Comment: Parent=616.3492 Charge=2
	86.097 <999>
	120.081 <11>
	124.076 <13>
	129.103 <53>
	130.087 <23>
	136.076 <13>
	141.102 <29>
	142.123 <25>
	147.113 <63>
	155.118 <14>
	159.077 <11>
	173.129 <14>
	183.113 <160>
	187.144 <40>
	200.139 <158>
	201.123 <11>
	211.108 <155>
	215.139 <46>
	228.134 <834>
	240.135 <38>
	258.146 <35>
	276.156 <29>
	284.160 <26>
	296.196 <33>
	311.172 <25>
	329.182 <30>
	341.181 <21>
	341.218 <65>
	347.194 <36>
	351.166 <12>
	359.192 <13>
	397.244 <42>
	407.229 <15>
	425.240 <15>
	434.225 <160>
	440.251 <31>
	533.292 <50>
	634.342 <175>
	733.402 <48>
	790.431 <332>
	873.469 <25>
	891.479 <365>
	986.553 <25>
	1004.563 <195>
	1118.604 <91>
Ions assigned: {"Imm-L/I": 86.097, "b2": 228.134, "y9": 891.479, "y8": 790.431, "y10": 1004.563, "y6": 634.342, "internal VT-H2O": 183.113, "y4": 434.225, "a2": 200.139, "b2-NH3": 211.108, "y11": 1118.604, "b3": 341.218, "y1": 147.113, "y1-H2O": 129.103, "y5": 533.292, "internal LT": 215.139, "internal LT-CO": 187.144, "y3": 347.194, "y2-H2O": 258.146, "y3-H2O": 329.182, "y2": 276.156, "y9-H2O": 873.469, "y10-H2O": 986.553, "y1-NH3": 130.087, "b4-NH3": 425.240, "internal VT-CO": 173.129, "internal TGVT": 359.192, "internal TG": 159.077, "internal VT": 201.123}
Candidate: INLTGVTVSAEK
ID confidence: 0.99
PTMs: none; Error: +1.5 ppm; Explained intensity: 91%; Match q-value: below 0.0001

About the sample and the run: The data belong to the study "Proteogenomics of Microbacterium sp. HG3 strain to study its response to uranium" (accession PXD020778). Taxon: Microbacterium sp. Recorded for this sample: strain: HG3. Proteins were cut into peptides with trypsin. Data acquired on Q Exactive HF.